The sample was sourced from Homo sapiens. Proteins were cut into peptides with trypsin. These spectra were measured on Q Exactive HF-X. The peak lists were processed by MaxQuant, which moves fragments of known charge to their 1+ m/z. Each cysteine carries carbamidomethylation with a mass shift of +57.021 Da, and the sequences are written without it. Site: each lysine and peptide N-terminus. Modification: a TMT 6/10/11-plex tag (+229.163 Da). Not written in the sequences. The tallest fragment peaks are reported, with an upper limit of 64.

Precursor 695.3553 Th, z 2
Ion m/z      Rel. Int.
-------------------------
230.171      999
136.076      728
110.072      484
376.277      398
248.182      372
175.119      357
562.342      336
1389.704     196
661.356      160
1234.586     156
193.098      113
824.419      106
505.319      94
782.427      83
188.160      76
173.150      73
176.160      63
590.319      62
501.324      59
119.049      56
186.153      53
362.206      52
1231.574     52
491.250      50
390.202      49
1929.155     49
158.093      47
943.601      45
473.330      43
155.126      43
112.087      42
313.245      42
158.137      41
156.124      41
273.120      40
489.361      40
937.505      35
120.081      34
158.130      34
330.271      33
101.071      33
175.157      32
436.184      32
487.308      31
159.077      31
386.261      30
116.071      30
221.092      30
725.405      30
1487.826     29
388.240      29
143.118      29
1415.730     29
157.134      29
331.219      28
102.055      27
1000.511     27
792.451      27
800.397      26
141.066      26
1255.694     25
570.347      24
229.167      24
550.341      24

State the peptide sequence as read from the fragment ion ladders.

The precursor has m/z 695.3553 and charge 2+, which gives a neutral mass of 1388.696 Da.

Stepping through the y ions from the C-terminus, beginning from water plus a proton (19.018):
y1 175.119: +156.101 = R
y 800.397: +625.278 = an unread stretch
y 1000.511: +200.114 = maybe L/I + S, or T + V; order not shown
MH+ minus the last y ion: 389.19 = C(+57.02) with the terminal +229.16

Take a proton (1.007) as the start and read the b series from the N-terminus:
b1 390.202: +389.195 = C(+57.02) with the terminal +229.16
b2 491.250: +101.048 = T
b3 590.319: +99.069 = V
b4 661.356: +71.037 = A
b5 824.419: +163.063 = Y
b6 937.505: +113.086 = L/I
Last b ion to MH+ minus water: 434.19 = an unread stretch

Across the two ladders, b 937.505 to the complement of y 175.119: 278.09 = maybe D + Y, or M + M(+15.99); order not shown

These steps get as far as CTVAYL<278.09>R, leaving the gaps open. Any L could be I.

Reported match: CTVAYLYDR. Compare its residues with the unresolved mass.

YD weighs 278.090, for the gap of 278.09.
The peptide's calculated mass is 1388.696 Da.

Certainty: confident, 99%
Annotated peaks: 112.087 (immonium R-NH3) | 136.076 (immonium Y) | 158.093 (y1-NH3) | 175.119 (y1) | 230.171 (whole tag) | 273.120 (y2-NH3) | 362.206 (a1) | 390.202 (b1) | 436.184 (y3-NH3) | 491.250 (b2) | 590.319 (b3) | 661.356 (b4) | 800.397 (y6) | 824.419 (b5) | 937.505 (b6) | 1000.511 (y8) | 1389.704 (precursor)